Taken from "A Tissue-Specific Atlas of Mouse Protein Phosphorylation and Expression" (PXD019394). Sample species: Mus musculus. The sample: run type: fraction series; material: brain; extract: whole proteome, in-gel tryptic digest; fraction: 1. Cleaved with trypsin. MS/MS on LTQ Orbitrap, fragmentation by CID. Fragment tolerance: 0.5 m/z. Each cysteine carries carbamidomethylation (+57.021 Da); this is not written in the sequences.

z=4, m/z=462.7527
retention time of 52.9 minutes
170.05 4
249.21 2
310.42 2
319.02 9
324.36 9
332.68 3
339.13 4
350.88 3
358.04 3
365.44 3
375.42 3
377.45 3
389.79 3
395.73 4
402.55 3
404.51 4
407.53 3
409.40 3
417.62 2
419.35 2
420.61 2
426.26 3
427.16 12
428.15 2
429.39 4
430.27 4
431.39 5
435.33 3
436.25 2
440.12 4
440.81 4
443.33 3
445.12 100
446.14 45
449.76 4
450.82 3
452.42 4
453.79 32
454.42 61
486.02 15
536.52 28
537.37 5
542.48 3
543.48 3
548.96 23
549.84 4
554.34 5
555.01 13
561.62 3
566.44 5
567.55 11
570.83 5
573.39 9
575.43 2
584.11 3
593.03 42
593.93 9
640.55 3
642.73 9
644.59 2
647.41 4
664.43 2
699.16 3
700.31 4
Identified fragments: 429.39 is y4+, 566.44 is y5+ +H, 486.02 is y8++ +YIQ, 324.36 is y8+++, 536.52 is y9++ +T, 593.03 is y10++ +L, 642.73 is y11++ +V, 555.01 is y14+++ +QHL, 664.43 is b5+
Best match: WQHLVLTYIQHPQGK [0.99]
Monoisotopic mass: 1846.9842 Da
Share of listed intensity explained: 22%
Bond coverage: 7 of 14
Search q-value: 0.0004
Source protein: Lysosomal-trafficking regulator (Lyst, P97412)
Taxon: Mus musculus
Measured neutral mass: 1846.982 Da